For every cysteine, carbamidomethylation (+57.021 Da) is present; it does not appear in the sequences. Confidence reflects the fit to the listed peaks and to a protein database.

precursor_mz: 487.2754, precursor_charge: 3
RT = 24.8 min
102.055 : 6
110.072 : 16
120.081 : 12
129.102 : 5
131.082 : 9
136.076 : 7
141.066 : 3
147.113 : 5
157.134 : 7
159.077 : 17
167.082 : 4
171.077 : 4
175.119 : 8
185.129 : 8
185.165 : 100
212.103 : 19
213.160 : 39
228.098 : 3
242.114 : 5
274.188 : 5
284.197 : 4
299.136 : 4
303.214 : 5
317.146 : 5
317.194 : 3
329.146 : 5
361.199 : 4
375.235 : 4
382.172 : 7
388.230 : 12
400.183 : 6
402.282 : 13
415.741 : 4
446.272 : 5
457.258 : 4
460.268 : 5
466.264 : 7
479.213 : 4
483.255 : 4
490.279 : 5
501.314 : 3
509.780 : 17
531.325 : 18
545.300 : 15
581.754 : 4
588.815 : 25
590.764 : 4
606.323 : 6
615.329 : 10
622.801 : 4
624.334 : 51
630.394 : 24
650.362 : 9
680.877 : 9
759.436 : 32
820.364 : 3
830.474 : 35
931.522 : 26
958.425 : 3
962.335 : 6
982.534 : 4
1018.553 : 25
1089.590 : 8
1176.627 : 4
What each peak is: 147.11: y1 +K, 303.21: y2 +R, 402.28: y3 +V, 531.33: y4 +E, 630.39: y5 +V, 759.44: y6 +E, 830.47: y7 +A, 415.74: y7^2, 931.52: y8 +T, 466.26: y8^2, 1018.55: y9 +S, 509.78: y9^2, 1089.59: y10 +A, 545.30: y10^2, 1176.63: y11 +S, 588.82: y11^2, 624.33: y12^2 +A, 680.88: y13^2 +L, 213.16: b2 +VL, 284.20: b3 +A, 129.10: y1-18, 457.26: y8-18^2, 615.33: y12-18^2, 185.17: a2, 131.08: internal AS-28, 141.07: internal AS-18, 157.13: internal LA-28, 159.08: internal AS, 185.13: internal LA, 317.15: internal ASAS, 102.06: imm E
Best match: VLASASTAEVEVRK
Confidence: almost certain, 99%
Mods: none | Molecular formula: C62H110N18O22 | Theoretical neutral mass: 1458.8042 Da | Cleavages seen: 13 of 13 | Protein match: Large ribosomal subunit protein uL18 (rplR, Q0K635) | Location: 48-61 | Residues whose order the peaks leave open: none

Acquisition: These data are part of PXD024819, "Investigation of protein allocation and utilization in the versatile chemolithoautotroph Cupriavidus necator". Species of origin: Cupriavidus necator H16. Experimental condition: strain: H16 (DSM 428); genome: GCA_000009285.2; material: whole cells; setting: chemostat steady state; medium: minimal medium, ammonium limitation (fructose carbon source); dilution rate: 0.20 per hour. Protease used: trypsin. Fragmentation was carried out by HCD, with Q Exactive HF as the instrument.